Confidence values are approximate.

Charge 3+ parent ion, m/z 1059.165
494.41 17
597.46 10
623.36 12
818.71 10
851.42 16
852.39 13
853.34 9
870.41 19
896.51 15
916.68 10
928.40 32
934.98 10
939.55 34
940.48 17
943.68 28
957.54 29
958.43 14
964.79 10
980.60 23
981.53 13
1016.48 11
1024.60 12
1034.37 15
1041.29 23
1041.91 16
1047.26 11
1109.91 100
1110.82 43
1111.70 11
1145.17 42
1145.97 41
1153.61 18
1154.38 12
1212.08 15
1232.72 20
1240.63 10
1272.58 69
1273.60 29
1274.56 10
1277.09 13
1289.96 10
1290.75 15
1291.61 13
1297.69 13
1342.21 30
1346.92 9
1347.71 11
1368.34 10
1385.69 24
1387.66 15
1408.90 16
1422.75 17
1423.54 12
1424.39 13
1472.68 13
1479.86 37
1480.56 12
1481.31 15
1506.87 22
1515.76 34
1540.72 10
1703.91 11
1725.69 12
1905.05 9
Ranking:
1. IDGVVLDGTSPGDAGGEYSLYEEDIEYLAK, high, 99%
Modified residues: none
Theoretical neutral mass: 3174.4769 Da
Share of listed intensity explained: 49%
Backbone bonds with an ion: 16 of 29
Stretches of unproven order: I1-V5, G8-T9, P11-A14, G15-E17, D24-I25, Y27-L28, A29-K30
Marked peaks: [(1109.91, "y20²⁺"), (1272.58, "y10"), (1479.86, "b28²⁺"), (939.55, "b10-H2O or y16²⁺"), (1273.60, "y10 iso1"), (957.54, "b10"), (943.68, "b20-H2O²⁺"), (1385.69, "y11"), (980.60, "y8"), (1232.72, "y23²⁺"), (870.41, "b9"), (1153.61, "y21²⁺"), (494.41, "y4"), (851.42, "y7"), (1034.37, "b21²⁺"), (958.43, "b10 iso1"), (1297.69, "b14"), (1277.09, "b25²⁺"), (981.53, "y8 iso1"), (1472.68, "y12"), (623.36, "y5"), (1703.91, "b18"), (1540.72, "b17"), (818.71, "y13²⁺"), (1289.96, "y24²⁺"), (597.46, "b6"), (1346.92, "y25²⁺")]

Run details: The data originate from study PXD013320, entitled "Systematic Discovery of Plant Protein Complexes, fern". The sample is from Ceratopteris richardii. Sample details: run type: fraction series; material: frond extract; extract: native extract, size exclusion chromatography. Digestion of the proteins employed trypsin. The instrument used was Orbitrap Fusion. MS2 resolution: low (0.5 m/z tolerance).